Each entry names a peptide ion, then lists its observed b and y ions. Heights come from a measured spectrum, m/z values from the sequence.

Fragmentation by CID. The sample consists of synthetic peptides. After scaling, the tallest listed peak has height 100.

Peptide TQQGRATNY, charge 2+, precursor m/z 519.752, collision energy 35
182.081	14	y1+
230.114	52	b2+
286.151	3	b5++
296.124	22	y2+
341.169	3	y6++
358.172	12	b3+
372.193	12	b7++
397.172	10	y3+
405.199	18	y7++
415.194	9	b4+
429.215	43	b8++
571.295	6	b5+
624.310	8	y5+
642.332	15	b6+
681.331	30	y6+
743.379	21	b7+
809.390	100	y7+
857.422	20	b8+

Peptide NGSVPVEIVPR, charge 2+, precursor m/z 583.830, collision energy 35
172.072	1	b2+
175.119	1	y1+
259.104	3	b3+
272.172	5	y2+
307.187	1	y5++
358.172	11	b4+
371.240	6	y3+
405.248	8	y7++
454.782	5	y8++
455.225	5	b5+
484.324	2	y4+
498.298	1	y9++
526.809	1	y10++
554.293	1	b6+
613.367	2	y5+
683.336	1	b7+
712.435	1	y6+
796.420	3	b8+
809.488	100	y7+
895.488	3	b9+
908.556	7	y8+
992.541	1	b10+
995.588	1	y9+
1052.610	1	y10+

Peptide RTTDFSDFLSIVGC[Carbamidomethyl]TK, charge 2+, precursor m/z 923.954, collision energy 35
258.156	1	b2+
359.204	2	b3+
408.191	6	y3+
439.244	1	y8++
465.213	41	y4+
474.231	52	b4+
542.259	7	b9++
564.281	36	y5+
570.292	2	y10++
585.775	5	b10++
621.299	5	b5+
677.365	21	y6+
687.342	3	y12++
708.331	8	b6+
720.362	6	b13++
764.397	39	y7+
795.379	12	y14++
800.377	9	b14++
823.358	100	b7+
845.903	7	y15++
850.901	10	b15++
877.481	23	y8+
970.427	19	b8+
1024.550	73	y9+
1083.510	35	b9+
1139.577	8	y10+
1170.543	23	b10+
1226.609	11	y11+
1283.627	48	b11+
1373.677	70	y12+
1382.695	78	b12+
1439.717	20	b13+
1488.704	4	y13+
1589.752	4	y14+
1599.747	14	b14+
1690.799	6	y15+
1700.795	10	b15+

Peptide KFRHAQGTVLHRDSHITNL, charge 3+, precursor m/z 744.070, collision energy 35
216.640	1	b3++
246.145	5	y2+
276.171	1	b2+
285.169	1	b4++
299.171	2	y5++
320.688	1	b5++
347.193	7	y3+
400.201	3	y7++
413.228	2	b7++
432.272	5	b3+
460.277	2	y4+
463.751	3	b8++
478.251	2	y8++
513.286	12	b9++
546.781	8	y9++
569.331	10	b4+
569.828	10	b10++
597.336	9	y5+
603.323	6	y10++
638.357	17	b11++
640.368	8	b5+
684.367	18	y6+
703.381	8	y12++
716.408	20	b12++
731.892	6	y13++
768.426	4	b6+
773.921	59	b13++
795.921	2	y14++
799.394	6	y7+
817.437	9	b14++
825.448	2	b7+
831.440	3	y15++
885.967	76	b15++
899.969	14	y16++
926.495	4	b8+
942.509	100	b16++
955.496	7	y8+
1025.564	8	b9+
1050.054	11	b18++
1051.554	7	y18++
1092.554	10	y9+
1138.648	3	b10+
1205.639	4	y10+
1275.707	1	b11+
1304.707	1	y11+
1462.776	1	y13+

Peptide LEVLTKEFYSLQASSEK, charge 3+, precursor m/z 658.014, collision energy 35
243.134	19	b2+
261.132	1	y5++
276.155	2	y2+
325.161	3	y6++
342.202	9	b3+
363.187	11	y3+
381.703	4	y7++
407.239	1	b7++
425.219	6	y8++
450.219	19	y4+
455.286	6	b4+
480.774	3	b8++
506.751	4	y9++
521.257	28	y5+
556.334	6	b5+
562.305	9	b9++
580.285	3	y10++
605.821	8	b10++
644.806	5	y11++
649.315	49	y6+
662.363	1	b11++
684.429	3	b6+
708.854	6	y12++
726.393	21	b12++
759.378	17	y13++
761.911	27	b13++
762.399	27	y7+
805.427	17	b14++
813.472	4	b7+
815.920	35	y14++
848.943	2	b15++
849.431	20	y8+
865.454	100	y15++
913.465	5	b16++
929.975	6	y16++
960.540	7	b8+
1012.495	5	y9+
1123.603	6	b9+
1159.563	1	y10+
1210.635	4	b10+
1288.606	1	y11+
1323.719	1	b11+
1451.778	1	b12+

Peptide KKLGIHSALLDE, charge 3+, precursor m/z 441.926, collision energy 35
129.102	1	b2++
148.060	6	y1+
214.155	1	b4++
257.197	1	b2+
263.087	8	y2+
339.227	1	b6++
370.281	1	b3+
376.171	1	y3+
382.742	1	b7++
392.695	1	y7++
418.261	1	b8++
449.237	1	y8++
474.803	5	b9++
477.748	1	y9++
489.255	1	y4+
531.345	46	b10++
534.290	1	y10++
540.387	1	b5+
560.293	1	y5+
588.859	100	b11++
598.338	1	y11++
647.325	1	y6+
677.446	1	b6+
764.478	1	b7+
835.515	1	b8+
948.599	1	b9+

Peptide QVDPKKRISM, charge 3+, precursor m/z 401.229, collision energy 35
150.058	1	y1+
228.134	1	b2+
237.090	1	y2+
317.689	1	y5++
343.161	9	b3+
348.706	1	b6++
350.174	1	y3+
381.736	2	y6++
430.263	100	y7++
440.214	1	b4+
483.298	1	b8++
487.776	3	y8++
506.276	1	y4+
537.310	2	y9++
568.309	1	b5+
634.370	1	y5+
762.465	1	y6+

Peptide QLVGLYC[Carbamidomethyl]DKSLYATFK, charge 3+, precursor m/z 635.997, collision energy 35
198.118	1	y3++
242.150	3	b2+
294.181	1	y2+
315.168	2	y5++
341.218	3	b3+
371.710	1	y6++
395.229	2	y3+
398.240	1	b4+
415.226	1	y7++
466.266	12	y4+
479.274	9	y8++
511.324	1	b5+
536.787	2	y9++
539.273	1	b9++
582.790	1	b10++
616.803	23	y10++
629.329	11	y5+
674.387	1	b6+
698.334	100	y11++
720.863	1	b12++
742.413	5	y6+
754.876	11	y12++
783.387	91	y13++
829.445	10	y7+
832.921	77	y14++
834.418	1	b7+
880.440	2	b15++
889.463	3	y15++
949.445	1	b8+
957.540	1	y8+
1072.567	1	y9+
1077.540	1	b9+
1232.598	1	y10+
1277.656	1	b11+

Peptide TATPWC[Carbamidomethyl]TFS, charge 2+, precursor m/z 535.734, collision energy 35
173.092	9	b2+
253.118	2	y2+
274.140	23	b3+
354.166	4	y3+
371.193	2	b4+
514.197	100	y4+
557.272	7	b5+
700.276	4	y5+
717.302	9	b6+
797.329	63	y6+
818.350	3	b7+
898.376	37	y7+
965.419	2	b8+
969.413	1	y8+

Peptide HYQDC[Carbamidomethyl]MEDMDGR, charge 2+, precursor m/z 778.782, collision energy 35
232.140	18	y2+
301.130	45	b2+
347.167	3	y3+
418.147	1	b6++
427.163	1	y7++
429.188	4	b3+
478.208	36	y4+
507.178	1	y8++
544.215	43	b4+
564.691	1	y9++
593.235	21	y5+
663.215	2	b10++
691.726	1	b11++
704.246	7	b5+
710.252	30	y11++
722.277	16	y6+
835.286	10	b6+
853.318	14	y7+
964.329	15	b7+
1013.349	69	y8+
1079.356	51	b8+
1128.375	73	y9+
1210.396	6	b9+
1256.434	100	y10+
1325.423	66	b10+
1382.445	1	b11+
1419.497	39	y11+

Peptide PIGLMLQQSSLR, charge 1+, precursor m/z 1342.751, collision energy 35
375.235	2	y3+
381.250	10	b4+
462.267	15	y4+
512.290	42	b5+
590.326	12	y5+
625.374	40	b6+
718.384	41	y6+
753.433	84	b7+
831.468	28	y7+
881.491	100	b8+
962.509	21	y8+
968.523	36	b9+
1055.555	21	b10+
1075.593	32	y9+
1132.614	64	y10+
1168.639	46	b11+
1245.698	43	y11+

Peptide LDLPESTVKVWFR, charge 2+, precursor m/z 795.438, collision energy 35
229.118	1	b2+
322.187	2	y2+
342.202	1	b3+
417.753	1	y6++
439.255	1	b4+
468.277	1	y7++
492.274	1	b9++
508.267	14	y3+
511.793	5	y8++
541.808	1	b10++
568.298	2	b5+
576.314	2	y9++
607.335	12	y4+
624.840	72	y10++
655.330	1	b6+
681.382	100	y11++
708.382	1	b12++
735.430	12	y5+
738.896	4	y12++
756.377	4	b7+
834.498	5	y6+
855.446	3	b8+
935.546	5	y7+
983.541	1	b9+
1022.578	8	y8+
1082.609	7	b10+
1151.621	2	y9+
1248.674	10	y10+
1268.688	1	b11+
1361.758	1	y11+
1415.757	1	b12+

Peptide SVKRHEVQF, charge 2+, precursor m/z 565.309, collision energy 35
166.086	2	y1+
294.145	8	y2+
315.203	1	b3+
369.206	1	b6++
393.213	4	y3+
408.212	1	y6++
418.741	8	b7++
471.304	8	b4+
472.259	27	y7++
482.770	100	b8++
521.793	6	y8++
608.363	8	b5+
659.315	10	y5+
737.405	14	b6+
815.416	5	y6+
836.474	31	b7+
943.511	7	y7+
964.532	1	b8+

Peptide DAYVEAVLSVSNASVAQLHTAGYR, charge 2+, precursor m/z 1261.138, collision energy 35
395.204	6	y3+
466.241	13	y4+
567.289	14	y5+
578.246	8	b5+
649.283	16	b6+
694.357	3	y13++
704.347	27	y6+
737.873	6	y14++
748.351	49	b7+
817.432	32	y7+
830.924	9	y16++
861.435	35	b8+
887.466	11	y17++
945.490	30	y8+
972.518	12	y19++
1016.527	71	y9+
1028.521	11	b20++
1037.040	2	y20++
1047.536	2	b10+
1086.574	16	y21++
1115.596	29	y10+
1134.568	4	b11+
1168.106	15	y22++
1202.628	96	y11+
1203.624	52	y23++
1273.665	34	y12+
1319.648	30	b13+
1387.708	40	y13+
1406.680	7	b14+
1474.740	100	y14+
1505.748	6	b15+
1573.808	44	y15+
1704.844	2	b17+
1773.924	37	y17+
1817.928	7	b18+
1954.987	14	b19+